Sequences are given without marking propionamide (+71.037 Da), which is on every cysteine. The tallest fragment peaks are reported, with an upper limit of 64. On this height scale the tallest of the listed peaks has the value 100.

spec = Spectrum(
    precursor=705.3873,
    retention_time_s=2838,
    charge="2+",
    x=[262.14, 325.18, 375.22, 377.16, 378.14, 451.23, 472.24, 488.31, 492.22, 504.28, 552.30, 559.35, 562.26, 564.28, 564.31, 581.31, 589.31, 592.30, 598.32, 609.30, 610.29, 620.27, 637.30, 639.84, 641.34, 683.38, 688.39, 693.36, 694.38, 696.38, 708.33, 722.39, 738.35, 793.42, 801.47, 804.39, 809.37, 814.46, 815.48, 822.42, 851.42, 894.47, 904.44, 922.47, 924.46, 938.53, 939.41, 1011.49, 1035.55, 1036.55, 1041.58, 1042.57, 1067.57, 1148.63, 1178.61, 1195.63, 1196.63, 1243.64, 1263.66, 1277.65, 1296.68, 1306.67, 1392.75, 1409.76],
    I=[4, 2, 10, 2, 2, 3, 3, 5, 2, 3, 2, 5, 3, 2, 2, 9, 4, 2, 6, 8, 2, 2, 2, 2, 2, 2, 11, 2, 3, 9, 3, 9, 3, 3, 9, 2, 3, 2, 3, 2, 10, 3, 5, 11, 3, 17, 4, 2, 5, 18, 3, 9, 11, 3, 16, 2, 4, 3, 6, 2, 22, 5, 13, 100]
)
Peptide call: LTQEHIEALLDK
Confidence: 99%
Mods: none; Theoretical neutral mass: 1408.7562 Da; Explained intensity: 72%; Bond coverage: 11 of 11; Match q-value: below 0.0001; Protein match: Serine/threonine-protein kinase B-raf (BRAF, P15056); Measured neutral mass: 1408.760 Da; Residues whose order the peaks leave open: none
Labelled peaks: 262.14: y2, 325.18: b3-H2O, 375.22: y3, 451.23: int HIEA, 472.24: b4, 488.31: y4, 559.35: y5, 581.31: a5, 589.31: y10-H2O++, 598.32: y10++, 609.30: b5, 639.84: y11-H2O++, 688.39: y6, 696.38: prec-H2O++, 722.39: b6, 801.47: y7, 851.42: b7, 894.47: a8, 904.44: b8-H2O, 922.47: b8, 938.53: y8, 1035.55: b9, 1067.57: y9, 1148.63: b10, 1178.61: y10-NH3, 1195.63: y10, 1263.66: b11, 1296.68: y11, 1409.76: prec

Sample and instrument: Organism: Homo sapiens. Conditions of this sample: material: cerebral cortex; clinical group: chronic traumatic encephalopathy; extract: sarkosyl-insoluble fraction. The peptides result from digestion with trypsin. Acquisition instrument: timsTOF Pro.